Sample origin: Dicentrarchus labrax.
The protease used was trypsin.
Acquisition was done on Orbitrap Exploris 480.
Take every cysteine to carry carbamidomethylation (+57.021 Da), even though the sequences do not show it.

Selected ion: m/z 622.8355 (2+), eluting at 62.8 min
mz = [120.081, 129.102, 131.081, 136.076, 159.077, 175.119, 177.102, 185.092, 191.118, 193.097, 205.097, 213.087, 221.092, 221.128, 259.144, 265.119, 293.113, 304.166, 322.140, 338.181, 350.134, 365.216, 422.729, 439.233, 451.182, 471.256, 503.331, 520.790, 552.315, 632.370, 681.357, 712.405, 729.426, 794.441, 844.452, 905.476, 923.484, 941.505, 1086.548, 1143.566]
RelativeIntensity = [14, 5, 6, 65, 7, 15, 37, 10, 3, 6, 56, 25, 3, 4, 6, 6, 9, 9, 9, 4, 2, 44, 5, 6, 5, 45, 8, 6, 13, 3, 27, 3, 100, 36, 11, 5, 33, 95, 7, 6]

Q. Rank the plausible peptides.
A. GFVPDPESLKR
Est. probability: 0.99
Competing matches: none found

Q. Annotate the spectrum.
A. 120.081 is imm(F); 175.119 is y(1); 177.102 is a(2); 185.092 is internal-PD-CO; 205.097 is b(2); 213.087 is internal-PD; 304.166 is b(3); 365.216 is y(6)++; 422.729 is y(7)++; 471.256 is y(8)++; 503.331 is y(4); 520.790 is y(9)++; 632.370 is y(5); 712.405 is y(6)-NH3; 729.426 is y(6); 844.452 is y(7); 941.505 is y(8)

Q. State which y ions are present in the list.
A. y1, y4, y5, y6, y7, y8 and y9.

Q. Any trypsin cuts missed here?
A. Missed cleavages: 1; C-terminal to K10.